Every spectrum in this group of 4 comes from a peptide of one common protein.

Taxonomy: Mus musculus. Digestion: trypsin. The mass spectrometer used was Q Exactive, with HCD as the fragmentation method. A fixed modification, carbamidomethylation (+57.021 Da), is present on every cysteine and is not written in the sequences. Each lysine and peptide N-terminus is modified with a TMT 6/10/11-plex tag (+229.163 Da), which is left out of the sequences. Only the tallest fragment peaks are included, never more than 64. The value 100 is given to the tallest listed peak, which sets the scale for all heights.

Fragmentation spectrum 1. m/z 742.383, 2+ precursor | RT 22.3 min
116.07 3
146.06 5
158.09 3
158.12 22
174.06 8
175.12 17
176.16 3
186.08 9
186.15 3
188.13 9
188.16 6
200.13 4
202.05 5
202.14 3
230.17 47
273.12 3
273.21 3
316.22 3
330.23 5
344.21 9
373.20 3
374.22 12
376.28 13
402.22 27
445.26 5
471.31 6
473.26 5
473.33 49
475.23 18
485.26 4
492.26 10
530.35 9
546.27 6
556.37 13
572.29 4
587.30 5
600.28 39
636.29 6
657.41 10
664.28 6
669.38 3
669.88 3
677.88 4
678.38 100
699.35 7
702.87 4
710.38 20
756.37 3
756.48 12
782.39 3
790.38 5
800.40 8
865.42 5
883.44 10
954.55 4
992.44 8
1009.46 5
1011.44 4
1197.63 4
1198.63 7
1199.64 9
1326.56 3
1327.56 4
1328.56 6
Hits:
1) GDM[Oxidation]DVTM[Oxidation]PK (prob. 0.95)
Annotation:
y1: 376.28
y2: 473.33
b2: 402.22
b4: 664.28
b7: 1011.44
y3-CH4SO: 556.37
y4-CH4SO: 657.41
y5-CH4SO: 756.48
b3-CH4SO: 485.26
b4-CH4SO: 600.28
b5-CH4SO: 699.35
b6-CH4SO: 800.40
a2: 374.22
a4: 636.29
p-CH4SO^2+: 710.38
intact tag: 230.17

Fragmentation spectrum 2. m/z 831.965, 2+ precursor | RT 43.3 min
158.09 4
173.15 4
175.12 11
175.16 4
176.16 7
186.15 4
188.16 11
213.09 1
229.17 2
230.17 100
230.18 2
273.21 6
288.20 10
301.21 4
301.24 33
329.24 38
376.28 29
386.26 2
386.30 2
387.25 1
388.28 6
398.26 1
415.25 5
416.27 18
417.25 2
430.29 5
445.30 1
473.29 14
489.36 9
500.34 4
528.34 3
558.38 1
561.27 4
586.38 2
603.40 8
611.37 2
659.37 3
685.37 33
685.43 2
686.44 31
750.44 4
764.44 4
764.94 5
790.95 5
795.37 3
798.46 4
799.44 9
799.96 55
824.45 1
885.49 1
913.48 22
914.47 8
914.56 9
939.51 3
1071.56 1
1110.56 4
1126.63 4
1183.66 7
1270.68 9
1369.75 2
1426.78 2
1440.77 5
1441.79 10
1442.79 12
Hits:
1) VSGPDLDM[Oxidation]NLK (prob. 0.99)
Annotation:
y1: 376.28
y2: 489.36
y3: 603.40
y4: 750.44
b1: 329.24
b2: 416.27
b3: 473.29
b5: 685.37
b6: 798.46
b7: 913.48
y3-NH3: 586.38
y4-CH4SO: 686.44
y8-CH4SO: 1126.63
y9-CH4SO: 1183.66
y10-CH4SO: 1270.68
b2-H2O: 398.26
b9-CH4SO: 1110.56
a1: 301.24
a2: 388.28
a3: 445.30
a7: 885.49
p-CH4SO^2+: 799.96
intact tag: 230.17

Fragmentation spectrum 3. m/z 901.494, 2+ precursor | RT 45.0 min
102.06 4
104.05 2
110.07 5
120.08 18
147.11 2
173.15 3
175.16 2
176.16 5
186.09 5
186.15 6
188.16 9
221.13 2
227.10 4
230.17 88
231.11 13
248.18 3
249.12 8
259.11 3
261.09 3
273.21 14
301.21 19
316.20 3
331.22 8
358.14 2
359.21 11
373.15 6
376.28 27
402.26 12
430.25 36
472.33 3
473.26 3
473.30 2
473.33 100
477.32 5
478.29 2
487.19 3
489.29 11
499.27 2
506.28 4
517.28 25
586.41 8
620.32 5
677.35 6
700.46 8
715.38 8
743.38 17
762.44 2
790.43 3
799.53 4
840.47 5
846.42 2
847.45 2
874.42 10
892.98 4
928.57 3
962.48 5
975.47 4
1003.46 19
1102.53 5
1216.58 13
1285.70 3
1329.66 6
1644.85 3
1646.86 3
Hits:
1) AESPEMEVNLPK (prob. 0.99)
Annotation:
y1: 376.28
y2: 473.33
y3: 586.41
y4: 700.46
y5: 799.53
y6: 928.57
y9: 1285.70
b1: 301.21
b2: 430.25
b3: 517.28
b5: 743.38
b6: 874.42
b7: 1003.46
b8: 1102.53
b9: 1216.58
b10: 1329.66
b3-H2O: 499.27
a1: 273.21
a2: 402.26
a3: 489.29
a5: 715.38
a6: 846.42
a7: 975.47
p-NH3^2+: 892.98
int. PE: 227.10
int. EM: 261.09
int. PEM: 358.14
int. PEME: 487.19
immonium E: 102.06
immonium M: 104.05
intact tag: 230.17

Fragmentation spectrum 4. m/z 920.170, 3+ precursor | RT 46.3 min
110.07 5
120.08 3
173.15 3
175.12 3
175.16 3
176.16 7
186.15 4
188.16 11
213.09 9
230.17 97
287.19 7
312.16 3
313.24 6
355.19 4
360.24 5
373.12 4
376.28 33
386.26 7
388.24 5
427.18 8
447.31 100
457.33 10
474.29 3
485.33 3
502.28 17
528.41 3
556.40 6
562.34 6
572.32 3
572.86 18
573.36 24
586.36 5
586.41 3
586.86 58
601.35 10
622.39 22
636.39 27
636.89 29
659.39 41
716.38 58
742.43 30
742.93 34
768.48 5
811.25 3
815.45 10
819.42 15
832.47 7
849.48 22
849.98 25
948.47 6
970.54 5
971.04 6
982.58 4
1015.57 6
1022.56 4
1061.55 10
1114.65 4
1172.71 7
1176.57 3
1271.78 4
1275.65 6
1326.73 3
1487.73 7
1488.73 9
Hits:
1) GTNVDVKVPDVDLECPDAK (prob. 0.99)
Annotation:
y1: 376.28
y2: 447.31
y3: 562.34
y4: 659.39
y5: 819.42
y6: 948.47
y7: 1061.55
y8: 1176.57
y9: 1275.65
y11: 1487.73
b1: 287.19
b2: 388.24
b3: 502.28
b4: 601.35
b5: 716.38
b6: 815.45
b7: 1172.71
b7^2+: 586.86
b8: 1271.78
b8^2+: 636.39
b10^2+: 742.43
b12^2+: 849.48
b14^2+: 970.54
a2: 360.24
a3: 474.29
a4: 573.36
int. PD: 213.09
int. VPD: 312.16
int. CPD: 373.12
int. PDVD: 427.18
int. VK: 457.33
int. VKV: 556.40
intact tag: 230.17
b8^2+ M+1: 636.89
b10^2+ M+1: 742.93
b12^2+ M+1: 849.98
b14^2+ M+1: 971.04
y11 M+1: 1488.73

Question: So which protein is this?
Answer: AHNAK nucleoprotein (Ahnak, E9Q616).